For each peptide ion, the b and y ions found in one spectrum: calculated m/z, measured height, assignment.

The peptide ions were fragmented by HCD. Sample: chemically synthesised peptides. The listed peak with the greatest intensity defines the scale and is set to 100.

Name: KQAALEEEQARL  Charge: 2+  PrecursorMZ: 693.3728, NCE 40
```text
[257.161] 17 = b2
[288.203] 13 = y2
[328.198] 11 = b3
[359.240] 10 = y3
[399.235] 6 = b4
[487.299] 26 = y4
[512.319] 2 = b5
[514.256] 2 = b9++
[616.341] 27 = y5
[745.384] 40 = y6
[770.404] 1 = b7
[874.427] 59 = y7
[899.447] 1 = b8
[987.511] 41 = y8
[1058.548] 46 = y9
[1129.585] 100 = y10
[1257.643] 24 = y11
```

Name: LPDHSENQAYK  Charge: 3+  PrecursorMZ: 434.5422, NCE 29
```text
[147.113] 9 = y1
[310.176] 11 = y2
[381.213] 7 = y3
[397.177] 5 = b7++
[488.728] 34 = y8++
[509.272] 2 = y4
[546.241] 16 = y9++
[594.768] 100 = y10++
[623.315] 6 = y5
[752.357] 4 = y6
[839.389] 16 = y7
[976.448] 6 = y8
[1091.475] 2 = y9
```

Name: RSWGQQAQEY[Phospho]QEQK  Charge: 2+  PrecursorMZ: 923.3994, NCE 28
```text
[147.113] 34 = y1
[244.140] 13 = b2
[275.171] 76 = y2
[404.214] 38 = y3
[430.220] 30 = b3
[487.241] 11 = b4
[532.273] 14 = y4
[615.300] 49 = b5
[743.358] 66 = b6
[775.302] 51 = y5
[786.317] 18 = b12++
[814.395] 81 = b7
[904.345] 16 = y6
[942.454] 75 = b8
[1071.497] 87 = b9
[1103.441] 13 = y8
[1314.526] 56 = b10
[1442.585] 45 = b11
[1571.627] 100 = b12
[1699.686] 35 = b13
```

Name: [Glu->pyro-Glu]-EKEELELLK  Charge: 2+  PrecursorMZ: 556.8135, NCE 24
```text
[147.113] 96 = y1
[240.134] 95 = b2
[260.197] 65 = y2
[369.177] 38 = b3
[373.281] 70 = y3
[498.219] 47 = b4
[502.324] 66 = y4
[611.304] 37 = b5
[615.408] 64 = y5
[740.346] 39 = b6
[744.450] 53 = y6
[853.430] 48 = b7
[873.493] 100 = y7
[966.514] 68 = b8
```

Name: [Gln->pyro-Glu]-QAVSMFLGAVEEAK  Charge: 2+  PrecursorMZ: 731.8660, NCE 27
```text
[147.113] 9 = y1
[218.150] 6 = y2
[282.145] 13 = b3
[347.193] 6 = y3
[369.177] 30 = b4
[476.235] 15 = y4
[500.217] 35 = b5
[575.304] 21 = y5
[646.341] 11 = y6
[647.286] 35 = b6
[703.362] 100 = y7
[760.370] 6 = b7
[816.446] 69 = y8
[888.428] 4 = b9
[963.515] 81 = y9
[1094.555] 15 = y10
[1181.587] 9 = y11
```